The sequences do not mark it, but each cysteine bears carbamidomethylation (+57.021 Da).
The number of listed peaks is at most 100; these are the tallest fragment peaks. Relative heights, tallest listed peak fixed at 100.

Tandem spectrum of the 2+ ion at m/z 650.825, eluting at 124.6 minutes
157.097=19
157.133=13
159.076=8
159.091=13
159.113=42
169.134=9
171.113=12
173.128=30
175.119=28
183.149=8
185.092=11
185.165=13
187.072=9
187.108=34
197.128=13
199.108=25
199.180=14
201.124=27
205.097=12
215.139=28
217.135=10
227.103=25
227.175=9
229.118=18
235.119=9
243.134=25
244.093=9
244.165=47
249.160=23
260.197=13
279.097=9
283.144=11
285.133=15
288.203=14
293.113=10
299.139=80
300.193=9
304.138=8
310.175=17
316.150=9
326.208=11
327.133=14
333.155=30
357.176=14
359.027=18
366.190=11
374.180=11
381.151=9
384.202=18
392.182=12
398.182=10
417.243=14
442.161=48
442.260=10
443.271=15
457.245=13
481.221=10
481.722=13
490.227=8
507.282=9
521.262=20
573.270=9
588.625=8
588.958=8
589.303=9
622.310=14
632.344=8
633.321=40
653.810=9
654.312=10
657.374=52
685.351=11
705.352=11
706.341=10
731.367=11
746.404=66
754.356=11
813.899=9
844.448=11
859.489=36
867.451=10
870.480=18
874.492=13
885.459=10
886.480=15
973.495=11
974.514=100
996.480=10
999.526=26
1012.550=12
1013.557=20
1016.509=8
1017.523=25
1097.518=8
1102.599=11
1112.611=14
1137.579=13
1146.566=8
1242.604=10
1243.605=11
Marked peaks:
175.119,y1+
288.203,y2+
299.139,a2+
327.133,b2+
392.182,YDI internal
417.243,y3+
442.161,b3+
633.321,y5+
746.404,y6+
859.489,y7+
974.514,y8+
1137.579,y9+
Plausible peptides:
#1 YYDILTDELR (near certain, 99%)
Mods: none; Explained intensity: 26%; Protein match: diguanylate cyclase (aq_265, O66623); Location: 5-14; Observed mass: 1299.635 Da; Order not shown by the fragments: T6-D7
Further peaks fit a co-eluting peptide: SPHFVHPEMTVLDFYK (3+), giving b2+ 185.092, y2+ 310.175, y3+ 457.245, y5+ 685.351, b6+ 705.352, y8+ 1016.509, y10+ 1242.604

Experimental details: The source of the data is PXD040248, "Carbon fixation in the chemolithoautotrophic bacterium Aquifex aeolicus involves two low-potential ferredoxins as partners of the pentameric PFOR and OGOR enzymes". Sample: Aquifex aeolicus. The sample: strain: VF5; material: cells; medium: SME mineral medium with thiosulfate under H2/CO2; time: late exponential phase; extract: total protein extract (5% SDS), S-Trap digestion. Proteolytic enzyme: trypsin. The mass spectrometer used was Q Exactive, with HCD as the fragmentation method.